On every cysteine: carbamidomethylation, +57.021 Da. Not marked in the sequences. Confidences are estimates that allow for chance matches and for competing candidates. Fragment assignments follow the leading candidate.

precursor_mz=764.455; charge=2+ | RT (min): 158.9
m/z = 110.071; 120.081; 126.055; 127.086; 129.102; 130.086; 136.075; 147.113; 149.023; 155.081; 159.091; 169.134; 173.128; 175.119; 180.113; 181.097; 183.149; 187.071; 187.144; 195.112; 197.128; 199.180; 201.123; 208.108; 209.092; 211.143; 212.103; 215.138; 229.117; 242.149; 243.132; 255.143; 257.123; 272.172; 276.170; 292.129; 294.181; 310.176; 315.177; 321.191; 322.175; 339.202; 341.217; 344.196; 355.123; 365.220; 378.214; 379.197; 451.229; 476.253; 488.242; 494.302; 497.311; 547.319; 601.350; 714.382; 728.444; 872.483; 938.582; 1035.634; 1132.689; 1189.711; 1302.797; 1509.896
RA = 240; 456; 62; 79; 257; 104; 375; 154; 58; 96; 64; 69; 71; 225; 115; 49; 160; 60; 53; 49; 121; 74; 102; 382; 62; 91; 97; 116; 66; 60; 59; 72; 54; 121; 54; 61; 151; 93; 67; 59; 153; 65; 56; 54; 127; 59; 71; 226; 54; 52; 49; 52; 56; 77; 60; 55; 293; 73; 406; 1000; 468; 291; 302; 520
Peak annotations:
- imm F, 120.081
- int(GP-CO), 127.086
- int(GP), 155.081
- int(PV-CO), 169.134
- y1, 175.119
- int(PL-CO), 183.149
- int(PP), 195.112
- int(PV), 197.128
- b2-H2O, 208.108
- b2-NH3, 209.092
- int(PL), 211.143
- y2-NH3, 255.143
- y2, 272.172
- b3-H2O, 321.191
- b3-NH3, 322.175
- b3, 339.202
- int(PVF), 344.196
- int(PLGP), 365.220
- b4-H2O, 378.214
- b4-NH3, 379.197
- b5-NH3, 476.253
- y6, 728.444
- y8, 938.582
- y9, 1035.634
- y10, 1132.689
- y11, 1189.711
- y12, 1302.797
Proposed peptide: QPLGPPPLPVFLPR, probability 0.99
Chemical formula: C75H118N18O16 | Matched intensity: 58% | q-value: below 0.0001 | Measured neutral mass: 1526.895 Da | Stretches of unproven order: Q1-P2, P7-L8, P9-L12

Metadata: Sample origin: Schistosoma mansoni. The sample was digested using trypsin.